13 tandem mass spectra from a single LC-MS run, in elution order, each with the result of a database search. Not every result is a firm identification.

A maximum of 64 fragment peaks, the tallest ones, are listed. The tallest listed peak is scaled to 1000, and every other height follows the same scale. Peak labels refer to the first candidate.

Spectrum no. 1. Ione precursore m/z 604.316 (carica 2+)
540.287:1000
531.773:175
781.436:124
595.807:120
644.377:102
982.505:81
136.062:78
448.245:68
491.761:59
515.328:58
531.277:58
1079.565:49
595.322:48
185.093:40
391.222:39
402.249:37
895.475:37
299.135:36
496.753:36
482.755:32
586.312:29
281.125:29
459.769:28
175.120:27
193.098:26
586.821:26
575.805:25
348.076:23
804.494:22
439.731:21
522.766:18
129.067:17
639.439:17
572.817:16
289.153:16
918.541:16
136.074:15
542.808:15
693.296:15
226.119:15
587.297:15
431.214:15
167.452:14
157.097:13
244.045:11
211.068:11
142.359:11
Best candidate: not identified
Observed mass: 1206.617 Da

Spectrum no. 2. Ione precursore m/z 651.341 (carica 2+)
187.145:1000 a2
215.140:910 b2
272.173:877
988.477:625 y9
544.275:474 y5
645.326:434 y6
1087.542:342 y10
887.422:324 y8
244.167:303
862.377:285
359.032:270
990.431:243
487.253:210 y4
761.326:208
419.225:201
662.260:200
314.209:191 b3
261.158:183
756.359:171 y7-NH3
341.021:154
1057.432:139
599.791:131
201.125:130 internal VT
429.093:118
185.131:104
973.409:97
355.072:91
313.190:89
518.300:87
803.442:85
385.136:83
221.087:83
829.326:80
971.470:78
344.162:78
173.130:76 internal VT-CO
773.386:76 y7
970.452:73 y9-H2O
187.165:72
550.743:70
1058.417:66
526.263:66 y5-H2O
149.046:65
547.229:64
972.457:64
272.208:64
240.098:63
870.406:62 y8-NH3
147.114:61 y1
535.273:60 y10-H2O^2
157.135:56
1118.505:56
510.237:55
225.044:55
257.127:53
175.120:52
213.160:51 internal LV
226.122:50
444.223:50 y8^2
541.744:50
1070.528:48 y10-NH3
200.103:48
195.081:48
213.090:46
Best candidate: TLVTNQTGPE[Carbamidomethyl]GK (30%); else TLVTNQTGPEGK[Carbamidomethyl] (10%); else something else (60%)
Observed mass: 1300.667 Da

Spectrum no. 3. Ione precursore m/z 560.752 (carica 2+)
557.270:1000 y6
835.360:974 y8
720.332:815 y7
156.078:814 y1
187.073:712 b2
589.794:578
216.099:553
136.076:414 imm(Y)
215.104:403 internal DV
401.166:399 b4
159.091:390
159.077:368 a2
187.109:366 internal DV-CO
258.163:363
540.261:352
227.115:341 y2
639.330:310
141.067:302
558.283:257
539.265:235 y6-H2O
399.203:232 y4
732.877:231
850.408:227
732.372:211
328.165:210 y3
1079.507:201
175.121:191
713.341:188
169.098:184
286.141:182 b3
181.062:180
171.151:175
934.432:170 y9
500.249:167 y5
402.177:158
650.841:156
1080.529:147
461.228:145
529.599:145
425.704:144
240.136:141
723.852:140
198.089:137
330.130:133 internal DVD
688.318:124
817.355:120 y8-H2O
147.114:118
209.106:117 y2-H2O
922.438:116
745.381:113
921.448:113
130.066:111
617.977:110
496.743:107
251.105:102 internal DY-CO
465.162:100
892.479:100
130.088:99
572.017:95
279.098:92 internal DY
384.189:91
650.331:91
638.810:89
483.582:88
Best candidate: ADVDYGTATAH (99%)
PTMs: none; Matched intensity: 52%; Observed mass: 1119.489 Da

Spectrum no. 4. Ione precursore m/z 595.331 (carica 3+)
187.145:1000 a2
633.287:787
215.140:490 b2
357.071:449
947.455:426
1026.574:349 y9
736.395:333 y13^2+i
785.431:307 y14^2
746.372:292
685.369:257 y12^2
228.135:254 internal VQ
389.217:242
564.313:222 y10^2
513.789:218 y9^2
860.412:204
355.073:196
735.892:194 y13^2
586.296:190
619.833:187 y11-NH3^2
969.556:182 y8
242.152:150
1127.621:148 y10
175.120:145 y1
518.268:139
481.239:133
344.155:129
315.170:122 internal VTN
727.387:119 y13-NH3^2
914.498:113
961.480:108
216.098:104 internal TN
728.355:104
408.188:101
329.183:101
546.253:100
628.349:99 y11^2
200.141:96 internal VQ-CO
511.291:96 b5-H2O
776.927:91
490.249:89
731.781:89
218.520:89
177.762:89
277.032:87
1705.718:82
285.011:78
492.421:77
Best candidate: TLVTNQTGPEGK[Carbamidomethyl]VVQR (45%); else TLVTNQTGPE[Carbamidomethyl]GKVVQR (25%); else something else (30%)
Observed mass: 1782.971 Da

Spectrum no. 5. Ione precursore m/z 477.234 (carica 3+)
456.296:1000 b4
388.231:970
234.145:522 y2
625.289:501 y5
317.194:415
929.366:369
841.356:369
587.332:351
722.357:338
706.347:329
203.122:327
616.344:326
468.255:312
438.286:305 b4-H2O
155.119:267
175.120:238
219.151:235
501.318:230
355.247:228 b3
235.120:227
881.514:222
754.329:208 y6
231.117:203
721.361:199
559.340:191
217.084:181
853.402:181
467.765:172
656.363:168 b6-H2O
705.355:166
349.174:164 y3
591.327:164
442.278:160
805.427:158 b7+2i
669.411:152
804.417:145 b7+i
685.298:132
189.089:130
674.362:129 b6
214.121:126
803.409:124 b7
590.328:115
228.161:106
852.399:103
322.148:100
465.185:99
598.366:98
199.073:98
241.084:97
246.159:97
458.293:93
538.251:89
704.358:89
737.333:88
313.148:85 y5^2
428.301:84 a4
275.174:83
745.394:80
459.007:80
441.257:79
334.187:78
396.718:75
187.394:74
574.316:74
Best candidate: RVVTM[Oxidation]AEFEDSK with an M+2 precursor (90%)
PTMs: oxidation on M5; Matched intensity: 29%; Source protein: ATP-dependent zinc metalloprotease FtsH (ftsH, A0A1I3VY00); Observed mass: 1428.680 Da (M+2 peak)

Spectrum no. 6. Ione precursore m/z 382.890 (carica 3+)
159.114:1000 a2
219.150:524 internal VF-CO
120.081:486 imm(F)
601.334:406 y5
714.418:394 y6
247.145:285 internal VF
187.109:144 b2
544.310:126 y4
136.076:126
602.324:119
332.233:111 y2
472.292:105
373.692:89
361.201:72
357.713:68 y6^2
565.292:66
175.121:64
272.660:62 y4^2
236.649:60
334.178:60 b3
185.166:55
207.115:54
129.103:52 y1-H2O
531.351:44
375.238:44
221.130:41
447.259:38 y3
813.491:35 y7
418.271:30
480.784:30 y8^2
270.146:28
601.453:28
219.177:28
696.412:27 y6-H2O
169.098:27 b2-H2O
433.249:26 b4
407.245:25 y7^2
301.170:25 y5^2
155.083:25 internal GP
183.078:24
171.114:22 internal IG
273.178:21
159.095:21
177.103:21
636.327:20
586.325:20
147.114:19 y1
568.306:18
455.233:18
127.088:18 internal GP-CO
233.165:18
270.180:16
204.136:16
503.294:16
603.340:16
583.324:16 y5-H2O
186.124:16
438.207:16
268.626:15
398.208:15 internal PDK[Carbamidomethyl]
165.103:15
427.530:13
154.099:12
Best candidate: SVFVIGPDK[Carbamidomethyl]K (65%); else SVFVIGPDKK[Carbamidomethyl] (5%); else something else (30%)
Observed mass: 1145.648 Da

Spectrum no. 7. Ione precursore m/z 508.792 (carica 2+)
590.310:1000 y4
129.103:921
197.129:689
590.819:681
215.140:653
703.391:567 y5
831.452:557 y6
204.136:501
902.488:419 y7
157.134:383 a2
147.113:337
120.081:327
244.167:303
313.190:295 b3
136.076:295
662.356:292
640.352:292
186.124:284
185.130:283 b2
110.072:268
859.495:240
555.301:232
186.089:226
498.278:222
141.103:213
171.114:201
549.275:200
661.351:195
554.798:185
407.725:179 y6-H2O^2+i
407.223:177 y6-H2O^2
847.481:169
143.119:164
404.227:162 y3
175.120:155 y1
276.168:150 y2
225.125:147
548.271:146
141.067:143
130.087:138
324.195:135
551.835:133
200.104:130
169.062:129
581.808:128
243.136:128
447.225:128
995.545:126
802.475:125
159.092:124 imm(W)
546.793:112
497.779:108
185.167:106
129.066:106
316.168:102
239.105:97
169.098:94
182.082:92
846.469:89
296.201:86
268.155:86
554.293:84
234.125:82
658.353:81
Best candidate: IAQLWQTR with an M+1 precursor (99%)
PTMs: none; Matched intensity: 29%; Source protein: Phosphoenolpyruvate carboxylase (ppc, A0A1I3YDT7); Observed mass: 1015.569 Da (M+1 peak)

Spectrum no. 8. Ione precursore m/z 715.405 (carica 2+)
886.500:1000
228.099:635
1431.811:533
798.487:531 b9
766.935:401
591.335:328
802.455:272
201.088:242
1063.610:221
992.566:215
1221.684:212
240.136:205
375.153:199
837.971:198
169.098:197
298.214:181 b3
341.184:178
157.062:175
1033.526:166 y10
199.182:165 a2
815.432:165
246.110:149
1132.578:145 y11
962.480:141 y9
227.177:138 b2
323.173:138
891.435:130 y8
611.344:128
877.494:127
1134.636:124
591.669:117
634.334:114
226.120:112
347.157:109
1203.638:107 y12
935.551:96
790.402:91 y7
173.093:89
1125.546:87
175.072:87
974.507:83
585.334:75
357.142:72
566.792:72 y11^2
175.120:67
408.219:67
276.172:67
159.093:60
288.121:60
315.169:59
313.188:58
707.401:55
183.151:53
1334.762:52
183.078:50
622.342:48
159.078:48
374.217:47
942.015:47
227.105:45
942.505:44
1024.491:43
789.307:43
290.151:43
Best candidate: LIAVAATGTDVVD[Carbamidomethyl]K (35%); else LIAVAATGTD[Carbamidomethyl]VVDK (30%); else something else (35%)
Observed mass: 1428.795 Da

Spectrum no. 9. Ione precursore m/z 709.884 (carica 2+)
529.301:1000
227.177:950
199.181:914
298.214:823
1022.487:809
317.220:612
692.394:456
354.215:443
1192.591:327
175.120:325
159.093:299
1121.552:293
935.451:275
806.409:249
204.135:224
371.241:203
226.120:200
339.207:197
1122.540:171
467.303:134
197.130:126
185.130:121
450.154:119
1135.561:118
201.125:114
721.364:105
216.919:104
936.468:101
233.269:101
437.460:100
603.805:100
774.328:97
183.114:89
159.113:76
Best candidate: none found
Observed mass: 1417.753 Da

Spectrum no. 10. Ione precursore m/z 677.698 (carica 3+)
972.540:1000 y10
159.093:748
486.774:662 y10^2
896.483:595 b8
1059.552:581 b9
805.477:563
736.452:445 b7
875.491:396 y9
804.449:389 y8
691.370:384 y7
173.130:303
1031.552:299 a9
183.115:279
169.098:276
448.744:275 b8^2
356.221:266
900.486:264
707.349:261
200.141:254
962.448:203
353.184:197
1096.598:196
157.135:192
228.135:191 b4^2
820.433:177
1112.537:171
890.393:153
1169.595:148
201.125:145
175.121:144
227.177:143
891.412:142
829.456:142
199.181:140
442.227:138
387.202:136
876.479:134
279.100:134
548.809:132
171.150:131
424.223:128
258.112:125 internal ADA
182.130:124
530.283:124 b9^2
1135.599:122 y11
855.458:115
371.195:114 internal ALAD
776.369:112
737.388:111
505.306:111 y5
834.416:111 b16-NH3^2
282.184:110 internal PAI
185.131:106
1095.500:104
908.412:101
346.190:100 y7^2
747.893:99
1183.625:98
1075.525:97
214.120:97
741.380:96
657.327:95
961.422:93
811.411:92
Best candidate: ANLRPAIC[Carbamidomethyl]YPALADASSLK (90%)
PTMs: carbamidomethylation on C8; Matched intensity: 43%; Observed mass: 2030.072 Da

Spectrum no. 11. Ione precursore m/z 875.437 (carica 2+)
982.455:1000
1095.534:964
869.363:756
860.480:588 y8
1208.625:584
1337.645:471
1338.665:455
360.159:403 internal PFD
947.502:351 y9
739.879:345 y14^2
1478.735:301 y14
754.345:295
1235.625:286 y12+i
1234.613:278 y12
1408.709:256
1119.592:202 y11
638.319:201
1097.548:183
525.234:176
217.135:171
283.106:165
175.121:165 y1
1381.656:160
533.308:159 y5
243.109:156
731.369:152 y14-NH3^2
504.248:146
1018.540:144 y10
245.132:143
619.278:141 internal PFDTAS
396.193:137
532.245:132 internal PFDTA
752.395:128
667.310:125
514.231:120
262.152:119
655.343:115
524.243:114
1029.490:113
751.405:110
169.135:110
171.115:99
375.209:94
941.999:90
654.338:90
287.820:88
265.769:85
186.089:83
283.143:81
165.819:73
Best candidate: N[Deamidated]GVPFDTASPMVTSGIR (60%); else NGVPFDTASPMVTSGIR with an M+1 precursor (25%)
Source protein: Serine hydroxymethyltransferase (glyA, A0A1I3W5L3); Observed mass: 1748.859 Da

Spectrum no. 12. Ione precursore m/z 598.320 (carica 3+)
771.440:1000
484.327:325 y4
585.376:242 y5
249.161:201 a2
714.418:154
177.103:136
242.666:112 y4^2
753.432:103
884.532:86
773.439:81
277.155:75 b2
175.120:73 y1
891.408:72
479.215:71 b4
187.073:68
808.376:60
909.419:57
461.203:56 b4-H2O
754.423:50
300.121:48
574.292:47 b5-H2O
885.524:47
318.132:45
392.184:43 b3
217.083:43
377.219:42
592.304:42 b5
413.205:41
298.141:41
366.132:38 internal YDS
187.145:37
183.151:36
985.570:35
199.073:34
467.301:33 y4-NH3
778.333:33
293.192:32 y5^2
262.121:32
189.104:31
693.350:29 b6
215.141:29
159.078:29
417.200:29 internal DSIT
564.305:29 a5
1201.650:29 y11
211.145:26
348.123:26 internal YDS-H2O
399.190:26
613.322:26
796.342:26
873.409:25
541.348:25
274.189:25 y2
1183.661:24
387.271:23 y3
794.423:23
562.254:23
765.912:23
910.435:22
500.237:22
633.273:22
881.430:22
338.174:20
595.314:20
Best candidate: IYDSITETIGN[Deamidated]TPLVR (90%)
PTMs: deamidation on N11; Matched intensity: 36%; Source protein: cysteine synthase (SAMN05444581_10853, A0A1I3ZMD9); Observed mass: 1791.938 Da

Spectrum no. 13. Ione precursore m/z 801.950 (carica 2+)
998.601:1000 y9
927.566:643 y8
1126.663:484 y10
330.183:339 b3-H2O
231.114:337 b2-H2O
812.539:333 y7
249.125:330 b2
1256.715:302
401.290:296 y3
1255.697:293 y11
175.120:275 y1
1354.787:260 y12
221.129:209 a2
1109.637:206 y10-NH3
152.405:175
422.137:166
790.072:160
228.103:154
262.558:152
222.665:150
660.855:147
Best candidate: FTVEQAN[Deamidated]NLAILLR (95%)
PTMs: deamidation on N7; Matched intensity: 78%; Source protein: Protein translocase subunit SecD (secD, A0ABX6EH91); Observed mass: 1601.885 Da

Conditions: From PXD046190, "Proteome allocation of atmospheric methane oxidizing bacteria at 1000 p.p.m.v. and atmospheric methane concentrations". The study covers Methylocystis rosea SV97 and Methylocapsa palsarum. The study asks how atmospheric methane-oxidizing bacteria adjust their proteome to grow on air. Filter cultures of three strains (Methylocapsa gorgona MG08, Methylocystis rosea SV97, Methylocapsa palsarum NE2) were grown on air (~1.9 p.p.m.v. CH4) for seven months or on ~1000 p.p.m.v. CH4 in air for two weeks. Their proteomes were compared by label-free LC-MS/MS. Sample details: strain: MG08; material: cells from filter culture. The protease used was trypsin. Fragmentation was carried out by HCD, with Orbitrap Exploris 480 as the instrument.